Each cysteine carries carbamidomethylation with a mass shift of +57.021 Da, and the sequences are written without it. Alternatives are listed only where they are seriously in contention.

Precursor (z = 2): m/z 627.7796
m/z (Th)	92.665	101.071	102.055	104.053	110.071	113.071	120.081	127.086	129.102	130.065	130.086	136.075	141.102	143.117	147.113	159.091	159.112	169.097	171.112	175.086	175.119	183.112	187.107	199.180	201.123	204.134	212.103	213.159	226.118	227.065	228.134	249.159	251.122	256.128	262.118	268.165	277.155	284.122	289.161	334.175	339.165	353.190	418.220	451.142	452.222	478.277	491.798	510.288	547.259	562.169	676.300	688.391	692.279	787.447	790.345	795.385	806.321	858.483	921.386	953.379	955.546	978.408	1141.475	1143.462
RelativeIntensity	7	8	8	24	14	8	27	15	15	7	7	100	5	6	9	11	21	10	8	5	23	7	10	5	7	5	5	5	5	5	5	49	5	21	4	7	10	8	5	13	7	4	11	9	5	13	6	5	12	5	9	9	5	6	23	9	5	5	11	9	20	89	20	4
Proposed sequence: LYGMNEEGWR [0.99]
Mods: none | Calculated mass: 1253.5499 Da | Cleavages seen: 8 of 9 | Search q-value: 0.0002 | From protein: Procathepsin L (CTSL, P07711) | Location: 39-48 | Neutral mass: 1253.545 Da
Matched peaks:
Imm-E: 102.055
Imm-M: 104.053
Imm-Y: 136.075
Imm-W: 159.091
y1: 175.119
a2: 249.159
b2: 277.155
b3: 334.175
y3: 418.220
y4: 547.259
y5: 676.300
y6: 790.345
y7: 921.386
y8: 978.408
y9: 1141.475

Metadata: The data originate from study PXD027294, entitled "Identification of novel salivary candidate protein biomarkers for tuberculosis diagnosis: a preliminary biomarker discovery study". Organism: Homo sapiens. Sample details: material: saliva. The proteins were cleaved with trypsin. Mass spectrometer Q Exactive, fragmentation HCD.